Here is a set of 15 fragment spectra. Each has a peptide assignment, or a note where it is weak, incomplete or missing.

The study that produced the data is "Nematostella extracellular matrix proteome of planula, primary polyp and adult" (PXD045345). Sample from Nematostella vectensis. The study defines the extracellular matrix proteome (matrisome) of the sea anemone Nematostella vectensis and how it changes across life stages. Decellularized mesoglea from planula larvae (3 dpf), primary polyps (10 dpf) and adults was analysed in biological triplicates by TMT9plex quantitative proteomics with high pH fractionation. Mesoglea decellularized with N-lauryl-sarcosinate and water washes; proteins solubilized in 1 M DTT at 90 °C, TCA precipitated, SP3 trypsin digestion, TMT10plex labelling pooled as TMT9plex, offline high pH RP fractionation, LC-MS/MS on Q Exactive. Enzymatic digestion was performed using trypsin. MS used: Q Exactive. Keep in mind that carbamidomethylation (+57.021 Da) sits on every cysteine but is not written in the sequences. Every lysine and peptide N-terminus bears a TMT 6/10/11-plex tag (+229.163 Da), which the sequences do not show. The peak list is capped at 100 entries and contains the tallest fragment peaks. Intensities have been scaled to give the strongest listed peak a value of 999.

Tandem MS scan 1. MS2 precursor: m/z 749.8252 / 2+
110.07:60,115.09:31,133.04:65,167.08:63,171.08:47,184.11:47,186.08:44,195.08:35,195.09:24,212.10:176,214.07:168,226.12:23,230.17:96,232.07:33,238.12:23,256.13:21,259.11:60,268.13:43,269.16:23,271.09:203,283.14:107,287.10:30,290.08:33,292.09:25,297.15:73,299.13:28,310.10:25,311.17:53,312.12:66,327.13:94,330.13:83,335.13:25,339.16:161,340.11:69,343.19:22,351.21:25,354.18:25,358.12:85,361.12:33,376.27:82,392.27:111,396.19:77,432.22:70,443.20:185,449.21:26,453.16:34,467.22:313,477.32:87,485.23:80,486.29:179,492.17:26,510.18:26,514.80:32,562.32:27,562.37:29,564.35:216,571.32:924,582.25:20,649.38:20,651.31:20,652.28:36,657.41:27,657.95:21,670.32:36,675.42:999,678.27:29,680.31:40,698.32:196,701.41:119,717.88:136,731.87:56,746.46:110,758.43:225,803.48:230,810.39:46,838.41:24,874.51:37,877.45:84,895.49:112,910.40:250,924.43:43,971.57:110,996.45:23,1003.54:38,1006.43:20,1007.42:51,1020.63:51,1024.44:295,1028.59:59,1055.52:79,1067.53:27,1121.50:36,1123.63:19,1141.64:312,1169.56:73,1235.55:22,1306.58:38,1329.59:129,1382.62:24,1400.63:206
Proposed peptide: no peptide assigned

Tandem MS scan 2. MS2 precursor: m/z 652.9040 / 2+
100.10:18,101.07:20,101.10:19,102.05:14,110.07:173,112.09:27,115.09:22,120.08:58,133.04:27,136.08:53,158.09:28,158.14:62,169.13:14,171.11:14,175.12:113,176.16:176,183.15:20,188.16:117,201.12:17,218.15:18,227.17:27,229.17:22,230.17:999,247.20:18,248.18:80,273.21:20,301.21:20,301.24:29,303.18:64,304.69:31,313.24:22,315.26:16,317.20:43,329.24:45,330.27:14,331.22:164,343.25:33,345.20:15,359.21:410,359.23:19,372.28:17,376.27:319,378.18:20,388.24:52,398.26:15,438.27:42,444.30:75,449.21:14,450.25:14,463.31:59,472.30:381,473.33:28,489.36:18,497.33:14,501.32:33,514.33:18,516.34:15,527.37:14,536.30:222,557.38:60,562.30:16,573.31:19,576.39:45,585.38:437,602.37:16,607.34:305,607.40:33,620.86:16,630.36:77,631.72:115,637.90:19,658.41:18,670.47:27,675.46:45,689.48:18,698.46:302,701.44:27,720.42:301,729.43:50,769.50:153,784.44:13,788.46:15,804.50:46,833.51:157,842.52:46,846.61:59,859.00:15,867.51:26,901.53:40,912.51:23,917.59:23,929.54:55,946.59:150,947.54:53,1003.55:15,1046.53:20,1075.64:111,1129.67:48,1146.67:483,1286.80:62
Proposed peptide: ELLLACK
How sure: 85%
Modifications: only the fixed ones | Precursor error: -0.4 ppm | Matched intensity: 56%
What each peak is: 102.05 [E immonium]; 133.04 [C(cam) immonium]; 227.17 [LL internal]; 230.17 [whole tag]; 331.22 [a1]; 359.21 [b1]; 376.27 [y1]; 444.30 [a2]; 472.30 [b2]; 536.30 [y2]; 557.38 [a3]; 585.38 [b3]; 607.34 [y3]; 670.47 [a4]; 698.46 [b4]; 720.42 [y4]; 769.50 [b5]; 833.51 [y5]; 946.59 [y6]

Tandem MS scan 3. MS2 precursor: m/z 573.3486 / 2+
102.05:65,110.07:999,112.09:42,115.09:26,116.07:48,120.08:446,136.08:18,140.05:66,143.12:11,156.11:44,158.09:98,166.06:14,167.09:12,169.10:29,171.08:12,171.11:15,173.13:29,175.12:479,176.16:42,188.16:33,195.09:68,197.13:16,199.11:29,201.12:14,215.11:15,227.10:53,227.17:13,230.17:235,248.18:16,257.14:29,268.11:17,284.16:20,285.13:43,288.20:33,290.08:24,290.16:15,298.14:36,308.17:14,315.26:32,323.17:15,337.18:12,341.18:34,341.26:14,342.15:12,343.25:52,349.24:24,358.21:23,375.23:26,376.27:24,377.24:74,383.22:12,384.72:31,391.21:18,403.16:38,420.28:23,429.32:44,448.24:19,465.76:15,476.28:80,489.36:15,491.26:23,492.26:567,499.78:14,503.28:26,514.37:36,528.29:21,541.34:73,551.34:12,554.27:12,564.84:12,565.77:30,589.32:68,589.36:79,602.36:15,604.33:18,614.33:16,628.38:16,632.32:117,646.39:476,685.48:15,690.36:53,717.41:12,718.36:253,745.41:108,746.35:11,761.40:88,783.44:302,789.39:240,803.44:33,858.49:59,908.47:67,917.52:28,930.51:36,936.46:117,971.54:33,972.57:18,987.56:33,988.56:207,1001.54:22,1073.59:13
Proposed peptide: unidentified

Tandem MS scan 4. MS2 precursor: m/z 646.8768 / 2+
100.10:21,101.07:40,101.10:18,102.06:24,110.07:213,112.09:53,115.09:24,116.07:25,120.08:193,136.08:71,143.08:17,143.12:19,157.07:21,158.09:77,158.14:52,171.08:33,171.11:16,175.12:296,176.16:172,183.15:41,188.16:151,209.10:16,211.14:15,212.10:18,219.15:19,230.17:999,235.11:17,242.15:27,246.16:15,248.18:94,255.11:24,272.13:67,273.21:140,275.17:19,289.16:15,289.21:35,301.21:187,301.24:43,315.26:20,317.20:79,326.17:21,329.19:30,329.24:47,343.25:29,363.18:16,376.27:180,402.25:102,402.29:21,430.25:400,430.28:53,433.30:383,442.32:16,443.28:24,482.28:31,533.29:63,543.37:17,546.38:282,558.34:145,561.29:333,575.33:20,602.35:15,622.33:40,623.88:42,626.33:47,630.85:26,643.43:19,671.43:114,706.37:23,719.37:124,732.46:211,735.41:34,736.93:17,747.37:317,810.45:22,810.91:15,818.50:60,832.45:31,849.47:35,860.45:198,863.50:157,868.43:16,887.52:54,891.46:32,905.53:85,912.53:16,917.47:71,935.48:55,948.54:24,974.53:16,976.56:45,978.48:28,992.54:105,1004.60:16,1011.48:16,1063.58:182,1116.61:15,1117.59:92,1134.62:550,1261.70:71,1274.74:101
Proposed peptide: AEMWLGK
How sure: 85%
Modifications: only the fixed ones | Precursor error: +2.0 ppm | Matched intensity: 49%
What each peak is: 102.06 [E immonium]; 230.17 [whole tag]; 273.21 [a1]; 301.21 [b1]; 376.27 [y1]; 402.25 [a2]; 430.25 [b2]; 433.30 [y2]; 533.29 [a3]; 546.38 [y3]; 561.29 [b3]; 719.37 [a4]; 732.46 [y4]; 747.37 [b4]; 832.45 [a5]; 860.45 [b5]; 863.50 [y5]; 917.47 [b6]; 974.53 [y6-H2O]; 992.54 [y6]

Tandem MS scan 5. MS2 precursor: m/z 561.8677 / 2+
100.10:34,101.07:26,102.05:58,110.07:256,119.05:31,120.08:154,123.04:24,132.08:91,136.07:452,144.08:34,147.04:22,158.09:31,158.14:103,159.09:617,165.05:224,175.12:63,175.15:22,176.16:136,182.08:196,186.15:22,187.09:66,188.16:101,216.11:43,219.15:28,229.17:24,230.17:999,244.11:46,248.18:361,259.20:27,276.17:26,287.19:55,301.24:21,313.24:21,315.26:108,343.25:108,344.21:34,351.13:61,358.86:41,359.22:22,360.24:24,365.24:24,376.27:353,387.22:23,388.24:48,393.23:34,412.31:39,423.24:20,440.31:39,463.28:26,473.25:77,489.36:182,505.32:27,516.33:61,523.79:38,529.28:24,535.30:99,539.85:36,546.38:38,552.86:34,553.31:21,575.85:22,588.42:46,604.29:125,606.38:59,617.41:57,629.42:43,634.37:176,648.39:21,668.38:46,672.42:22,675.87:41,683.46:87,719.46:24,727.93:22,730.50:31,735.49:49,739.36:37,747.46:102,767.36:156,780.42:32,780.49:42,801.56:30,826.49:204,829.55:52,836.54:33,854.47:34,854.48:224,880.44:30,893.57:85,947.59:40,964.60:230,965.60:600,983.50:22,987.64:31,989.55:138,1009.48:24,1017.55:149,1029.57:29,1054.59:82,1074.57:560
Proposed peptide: no confident match

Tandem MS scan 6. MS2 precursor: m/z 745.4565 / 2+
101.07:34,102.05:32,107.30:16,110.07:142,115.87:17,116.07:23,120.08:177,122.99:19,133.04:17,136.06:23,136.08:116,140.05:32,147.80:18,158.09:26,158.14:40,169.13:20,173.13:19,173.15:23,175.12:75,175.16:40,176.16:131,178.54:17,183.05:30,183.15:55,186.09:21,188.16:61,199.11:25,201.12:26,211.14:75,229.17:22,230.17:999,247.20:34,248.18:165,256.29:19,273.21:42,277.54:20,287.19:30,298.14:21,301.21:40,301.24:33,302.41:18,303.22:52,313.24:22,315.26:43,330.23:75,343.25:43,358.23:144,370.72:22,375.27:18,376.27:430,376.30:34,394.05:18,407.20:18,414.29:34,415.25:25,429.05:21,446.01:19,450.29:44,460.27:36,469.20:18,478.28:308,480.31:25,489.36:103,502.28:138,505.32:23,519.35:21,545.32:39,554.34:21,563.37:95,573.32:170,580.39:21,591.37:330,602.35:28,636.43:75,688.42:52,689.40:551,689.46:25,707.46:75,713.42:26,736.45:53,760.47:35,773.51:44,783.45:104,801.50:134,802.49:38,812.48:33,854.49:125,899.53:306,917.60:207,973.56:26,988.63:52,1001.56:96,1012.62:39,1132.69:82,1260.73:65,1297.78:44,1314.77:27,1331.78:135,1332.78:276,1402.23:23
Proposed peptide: QGSAPLAFLK
How sure: 95%
Modifications: only the fixed ones | Precursor error: -5.7 ppm | Matched intensity: 40%
What each peak is: 101.07 [Q immonium]; 120.08 [F immonium]; 230.17 [whole tag]; 330.23 [a1]; 358.23 [b1]; 376.27 [y1]; 415.25 [b2]; 489.36 [y2]; 502.28 [b3]; 545.32 [a4]; 573.32 [b4]; 636.43 [y3]; 707.46 [y4]; 736.45 [parent-H2O++]; 783.45 [b6]; 854.49 [b7]; 917.60 [y6]; 973.56 [a8]; 988.63 [y7]; 1001.56 [b8]; 1132.69 [y9]

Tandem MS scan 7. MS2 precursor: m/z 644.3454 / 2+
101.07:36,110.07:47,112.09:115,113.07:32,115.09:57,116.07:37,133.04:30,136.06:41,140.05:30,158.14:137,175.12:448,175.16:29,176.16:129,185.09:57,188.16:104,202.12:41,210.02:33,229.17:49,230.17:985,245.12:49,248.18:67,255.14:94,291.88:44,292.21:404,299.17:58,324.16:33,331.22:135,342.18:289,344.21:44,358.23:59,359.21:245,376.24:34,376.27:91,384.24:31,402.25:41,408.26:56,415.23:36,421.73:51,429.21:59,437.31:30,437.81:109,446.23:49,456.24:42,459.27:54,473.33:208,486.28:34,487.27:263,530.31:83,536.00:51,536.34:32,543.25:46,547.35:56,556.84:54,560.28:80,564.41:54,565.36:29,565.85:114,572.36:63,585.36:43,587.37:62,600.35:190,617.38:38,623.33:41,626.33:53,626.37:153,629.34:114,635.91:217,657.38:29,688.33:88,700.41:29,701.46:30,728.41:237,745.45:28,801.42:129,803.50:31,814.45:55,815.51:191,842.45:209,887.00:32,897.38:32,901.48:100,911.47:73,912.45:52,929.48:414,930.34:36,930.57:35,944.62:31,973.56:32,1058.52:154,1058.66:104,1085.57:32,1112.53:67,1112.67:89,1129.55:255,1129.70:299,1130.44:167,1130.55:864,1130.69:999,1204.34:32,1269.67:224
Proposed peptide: EQLQNSPSR
How sure: 98%
Modifications: only the fixed ones | Precursor error: -1.5 ppm | Matched intensity: 37%
What each peak is: 101.07 [Q immonium]; 112.09 [R-NH3 immonium]; 175.12 [y1]; 230.17 [whole tag]; 245.12 [y2-NH3]; 331.22 [a1]; 342.18 [y3-NH3]; 359.21 [b1]; 429.21 [y4-NH3]; 446.23 [y4]; 456.24 [y8-H2O++]; 459.27 [a2]; 487.27 [b2]; 543.25 [y5-NH3]; 560.28 [y5]; 572.36 [a3]; 600.35 [b3]; 688.33 [y6]; 700.41 [a4]; 728.41 [b4]; 801.42 [y7]; 842.45 [b5]; 911.47 [b6-H2O]; 912.45 [b6-NH3]; 929.48 [b6]

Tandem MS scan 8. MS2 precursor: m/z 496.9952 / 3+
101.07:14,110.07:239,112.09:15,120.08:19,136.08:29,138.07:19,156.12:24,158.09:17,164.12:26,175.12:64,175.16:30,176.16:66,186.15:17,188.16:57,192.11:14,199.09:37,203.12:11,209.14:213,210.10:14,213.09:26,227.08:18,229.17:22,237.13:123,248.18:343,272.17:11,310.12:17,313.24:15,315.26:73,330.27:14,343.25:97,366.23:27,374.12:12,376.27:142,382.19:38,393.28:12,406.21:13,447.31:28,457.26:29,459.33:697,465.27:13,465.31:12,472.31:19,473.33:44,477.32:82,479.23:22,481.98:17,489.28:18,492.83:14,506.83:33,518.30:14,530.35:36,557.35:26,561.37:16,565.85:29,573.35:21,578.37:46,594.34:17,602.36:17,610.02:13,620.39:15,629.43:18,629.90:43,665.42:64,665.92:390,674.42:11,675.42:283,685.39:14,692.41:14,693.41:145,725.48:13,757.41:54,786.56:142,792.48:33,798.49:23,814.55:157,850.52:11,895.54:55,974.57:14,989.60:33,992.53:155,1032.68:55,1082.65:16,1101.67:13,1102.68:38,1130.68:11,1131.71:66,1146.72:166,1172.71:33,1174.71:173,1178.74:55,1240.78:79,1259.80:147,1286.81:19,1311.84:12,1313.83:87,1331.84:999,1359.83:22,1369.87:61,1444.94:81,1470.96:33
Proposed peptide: LNKPTTK
How sure: 95%
Modifications: only the fixed ones | Precursor error: -0.4 ppm | Matched intensity: 19%
What each peak is: 315.26 [a1]; 343.25 [b1]; 376.27 [y1]; 477.32 [y2]; 506.83 [b5++]; 557.35 [b6++]; 578.37 [y3]; 675.42 [y4]; 786.56 [a3]; 814.55 [b3]; 1032.68 [y5]; 1146.72 [y6]

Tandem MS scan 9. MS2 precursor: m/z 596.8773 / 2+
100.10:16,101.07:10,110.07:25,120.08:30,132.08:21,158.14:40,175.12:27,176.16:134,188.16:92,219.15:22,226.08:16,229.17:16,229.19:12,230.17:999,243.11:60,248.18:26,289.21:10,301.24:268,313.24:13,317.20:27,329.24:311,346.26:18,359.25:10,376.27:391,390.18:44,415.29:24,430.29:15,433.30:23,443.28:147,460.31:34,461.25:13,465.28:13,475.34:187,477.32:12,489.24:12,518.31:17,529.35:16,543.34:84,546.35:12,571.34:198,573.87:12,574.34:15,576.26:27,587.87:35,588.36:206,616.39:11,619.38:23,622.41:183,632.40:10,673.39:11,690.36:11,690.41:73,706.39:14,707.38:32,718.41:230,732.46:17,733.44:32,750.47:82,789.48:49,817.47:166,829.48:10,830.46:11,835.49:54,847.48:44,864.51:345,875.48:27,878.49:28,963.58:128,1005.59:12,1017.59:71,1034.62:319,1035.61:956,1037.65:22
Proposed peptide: no peptide assigned

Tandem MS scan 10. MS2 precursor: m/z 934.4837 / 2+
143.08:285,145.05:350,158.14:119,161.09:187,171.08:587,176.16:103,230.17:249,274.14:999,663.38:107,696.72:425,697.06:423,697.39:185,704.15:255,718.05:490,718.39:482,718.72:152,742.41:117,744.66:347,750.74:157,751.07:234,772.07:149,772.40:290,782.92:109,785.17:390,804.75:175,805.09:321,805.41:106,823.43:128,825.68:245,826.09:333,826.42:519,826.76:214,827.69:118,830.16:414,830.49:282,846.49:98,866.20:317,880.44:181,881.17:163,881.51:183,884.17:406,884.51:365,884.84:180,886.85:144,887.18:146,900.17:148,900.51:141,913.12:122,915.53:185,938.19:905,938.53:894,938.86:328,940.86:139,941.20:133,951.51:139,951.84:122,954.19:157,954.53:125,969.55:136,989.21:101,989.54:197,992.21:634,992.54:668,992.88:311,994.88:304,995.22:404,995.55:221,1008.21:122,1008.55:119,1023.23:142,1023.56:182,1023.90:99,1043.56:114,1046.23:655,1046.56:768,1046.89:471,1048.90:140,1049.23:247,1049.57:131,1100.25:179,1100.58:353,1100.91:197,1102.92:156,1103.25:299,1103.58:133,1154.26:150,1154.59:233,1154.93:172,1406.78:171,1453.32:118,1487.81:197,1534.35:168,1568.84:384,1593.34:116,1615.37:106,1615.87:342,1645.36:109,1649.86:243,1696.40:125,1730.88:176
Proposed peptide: no peptide assigned

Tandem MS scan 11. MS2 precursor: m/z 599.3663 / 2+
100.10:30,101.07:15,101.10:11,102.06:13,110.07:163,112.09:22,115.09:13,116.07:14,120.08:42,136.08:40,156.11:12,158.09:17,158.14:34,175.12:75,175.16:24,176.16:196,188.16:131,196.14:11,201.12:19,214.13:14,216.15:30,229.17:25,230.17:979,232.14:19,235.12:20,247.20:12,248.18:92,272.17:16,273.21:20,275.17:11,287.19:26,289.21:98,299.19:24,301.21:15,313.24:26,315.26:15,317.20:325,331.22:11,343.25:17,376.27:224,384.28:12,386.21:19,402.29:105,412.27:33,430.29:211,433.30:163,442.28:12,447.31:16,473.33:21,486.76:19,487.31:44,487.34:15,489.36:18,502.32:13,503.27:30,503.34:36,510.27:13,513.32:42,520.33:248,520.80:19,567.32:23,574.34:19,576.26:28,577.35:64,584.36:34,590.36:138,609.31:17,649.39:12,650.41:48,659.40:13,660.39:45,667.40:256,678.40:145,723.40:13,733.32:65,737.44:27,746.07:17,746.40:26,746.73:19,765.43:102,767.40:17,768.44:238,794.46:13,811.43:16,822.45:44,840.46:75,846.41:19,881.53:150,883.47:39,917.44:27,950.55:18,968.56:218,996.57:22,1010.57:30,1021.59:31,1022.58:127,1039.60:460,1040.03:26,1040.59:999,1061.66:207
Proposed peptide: SLTFSGK
How sure: 95%
Modifications: only the fixed ones | Precursor error: +0.8 ppm | Matched intensity: 47%
What each peak is: 120.08 [F immonium]; 230.17 [whole tag]; 289.21 [a1]; 317.20 [b1]; 376.27 [y1]; 402.29 [a2]; 412.27 [b2-H2O]; 430.29 [b2]; 433.30 [y2]; 502.32 [y3-H2O]; 503.34 [a3]; 513.32 [b3-H2O]; 520.33 [y3]; 590.36 [parent-H2O++]; 649.39 [y4-H2O]; 650.41 [a4]; 660.39 [b4-H2O]; 667.40 [y4]; 678.40 [b4]; 737.44 [a5]; 765.43 [b5]; 768.44 [y5]; 794.46 [a6]; 822.45 [b6]; 881.53 [y6]

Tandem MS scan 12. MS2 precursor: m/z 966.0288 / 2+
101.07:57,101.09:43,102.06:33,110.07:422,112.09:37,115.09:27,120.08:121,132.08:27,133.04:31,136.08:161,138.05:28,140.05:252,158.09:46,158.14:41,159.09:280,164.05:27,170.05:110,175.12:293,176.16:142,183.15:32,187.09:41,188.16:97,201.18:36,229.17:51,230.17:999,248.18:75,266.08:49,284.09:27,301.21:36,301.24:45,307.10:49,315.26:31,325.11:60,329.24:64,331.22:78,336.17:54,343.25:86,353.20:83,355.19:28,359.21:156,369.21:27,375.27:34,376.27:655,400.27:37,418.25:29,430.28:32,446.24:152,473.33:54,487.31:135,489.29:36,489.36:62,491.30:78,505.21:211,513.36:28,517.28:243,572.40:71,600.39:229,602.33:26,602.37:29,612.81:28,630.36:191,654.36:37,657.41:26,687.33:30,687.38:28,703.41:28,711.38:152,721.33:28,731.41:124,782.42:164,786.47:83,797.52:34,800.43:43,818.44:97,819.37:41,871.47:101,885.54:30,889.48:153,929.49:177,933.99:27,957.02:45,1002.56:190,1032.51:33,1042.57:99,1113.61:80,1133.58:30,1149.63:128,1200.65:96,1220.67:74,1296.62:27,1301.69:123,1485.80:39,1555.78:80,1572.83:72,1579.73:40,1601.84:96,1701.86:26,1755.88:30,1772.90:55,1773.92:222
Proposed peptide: not identified

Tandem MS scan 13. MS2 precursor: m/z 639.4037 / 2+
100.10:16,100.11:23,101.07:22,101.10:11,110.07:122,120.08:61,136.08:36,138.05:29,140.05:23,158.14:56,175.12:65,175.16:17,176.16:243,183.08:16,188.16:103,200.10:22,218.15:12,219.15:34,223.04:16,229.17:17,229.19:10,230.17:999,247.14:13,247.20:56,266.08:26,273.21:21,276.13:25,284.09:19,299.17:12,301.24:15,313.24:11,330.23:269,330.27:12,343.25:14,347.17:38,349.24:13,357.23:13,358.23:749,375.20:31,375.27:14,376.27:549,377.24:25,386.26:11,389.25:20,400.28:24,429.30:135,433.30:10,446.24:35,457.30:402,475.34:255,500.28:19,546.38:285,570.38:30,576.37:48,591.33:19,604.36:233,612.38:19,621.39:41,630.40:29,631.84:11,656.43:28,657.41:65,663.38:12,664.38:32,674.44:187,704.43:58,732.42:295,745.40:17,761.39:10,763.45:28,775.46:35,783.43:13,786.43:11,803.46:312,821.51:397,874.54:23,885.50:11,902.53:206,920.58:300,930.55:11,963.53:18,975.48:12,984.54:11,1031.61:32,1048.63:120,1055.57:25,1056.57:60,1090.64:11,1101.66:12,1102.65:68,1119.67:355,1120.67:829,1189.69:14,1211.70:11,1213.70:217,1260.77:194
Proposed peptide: QVFQAVK
How sure: 95%
Modifications: only the fixed ones | Precursor error: +1.5 ppm | Matched intensity: 65%
What each peak is: 101.07 [Q immonium]; 120.08 [F immonium]; 200.10 [QA internal]; 219.15 [VF-CO internal]; 230.17 [whole tag]; 247.14 [VF internal]; 276.13 [FQ internal]; 299.17 [QAV internal]; 330.23 [a1]; 347.17 [FQA internal]; 358.23 [b1]; 375.20 [VFQ internal]; 376.27 [y1]; 429.30 [a2]; 446.24 [VFQA internal]; 457.30 [b2]; 475.34 [y2]; 546.38 [y3]; 576.37 [a3]; 604.36 [b3]; 630.40 [parent-H2O++]; 656.43 [y4-H2O]; 657.41 [y4-NH3]; 674.44 [y4]; 704.43 [a4]; 732.42 [b4]; 775.46 [a5]; 786.43 [b5-NH3]; 803.46 [b5]; 821.51 [y5]; 874.54 [a6]; 885.50 [b6-NH3]; 902.53 [b6]; 920.58 [y6]

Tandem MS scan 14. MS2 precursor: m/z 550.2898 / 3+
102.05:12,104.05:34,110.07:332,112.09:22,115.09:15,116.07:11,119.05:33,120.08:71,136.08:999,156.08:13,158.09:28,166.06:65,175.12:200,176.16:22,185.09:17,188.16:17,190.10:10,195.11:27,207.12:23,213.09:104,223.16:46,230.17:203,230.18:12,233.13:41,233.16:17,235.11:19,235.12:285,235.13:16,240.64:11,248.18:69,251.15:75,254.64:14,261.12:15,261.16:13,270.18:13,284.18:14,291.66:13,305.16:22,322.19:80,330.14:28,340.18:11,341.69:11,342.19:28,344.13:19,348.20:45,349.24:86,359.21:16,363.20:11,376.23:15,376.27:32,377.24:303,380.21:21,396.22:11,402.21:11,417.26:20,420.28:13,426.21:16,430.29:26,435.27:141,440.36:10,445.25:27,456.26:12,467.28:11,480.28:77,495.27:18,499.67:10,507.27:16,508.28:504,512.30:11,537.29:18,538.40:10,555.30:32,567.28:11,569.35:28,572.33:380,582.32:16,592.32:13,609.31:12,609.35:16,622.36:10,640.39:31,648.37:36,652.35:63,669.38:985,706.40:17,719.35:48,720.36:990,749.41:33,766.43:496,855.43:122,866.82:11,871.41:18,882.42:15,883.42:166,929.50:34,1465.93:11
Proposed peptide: FMPDYPPHLFR
How sure: 99%
Modifications: only the fixed ones | Precursor error: +2.5 ppm | Matched intensity: 88%
What each peak is: 104.05 [M immonium]; 110.07 [H immonium]; 112.09 [R-NH3 immonium]; 120.08 [F immonium]; 136.08 [Y immonium]; 158.09 [y1-NH3]; 175.12 [y1]; 185.09 [PD-CO internal]; 195.11 [PP internal]; 207.12 [PH-CO internal]; 213.09 [PD internal]; 223.16 [HL-CO internal]; 230.17 [whole tag]; 233.13 [YP-CO internal]; 233.16 [LF-CO internal]; 235.12 [PH internal]; 251.15 [HL internal]; 261.12 [YP internal]; 261.16 [LF internal]; 305.16 [y2-NH3]; 322.19 [y2]; 344.13 [MPD internal]; 348.20 [PHL internal]; 349.24 [a1]; 377.24 [b1]; 417.26 [y3-H2O]; 435.27 [y3]; 445.25 [PPHL internal]; 480.28 [a2]; 495.27 [PHLF internal]; 508.28 [b2]; 555.30 [y4-NH3]; 572.33 [y4]; 592.32 [PPHLF internal]; 652.35 [y5-NH3]; 669.38 [y5]; 720.36 [b4]; 749.41 [y6-NH3]; 766.43 [y6]; 855.43 [a5]; 883.42 [b5]; 929.50 [y7]

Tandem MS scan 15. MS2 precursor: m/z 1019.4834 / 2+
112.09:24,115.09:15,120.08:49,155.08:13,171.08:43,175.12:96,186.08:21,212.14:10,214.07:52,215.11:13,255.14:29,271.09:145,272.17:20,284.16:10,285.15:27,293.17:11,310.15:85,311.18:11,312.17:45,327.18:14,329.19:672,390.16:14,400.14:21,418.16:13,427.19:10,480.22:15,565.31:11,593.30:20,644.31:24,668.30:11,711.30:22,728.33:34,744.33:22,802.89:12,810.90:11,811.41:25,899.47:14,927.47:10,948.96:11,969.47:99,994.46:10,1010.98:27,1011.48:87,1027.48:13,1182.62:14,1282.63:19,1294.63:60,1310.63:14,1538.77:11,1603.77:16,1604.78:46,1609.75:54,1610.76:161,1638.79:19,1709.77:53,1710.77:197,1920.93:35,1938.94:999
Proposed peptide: unassigned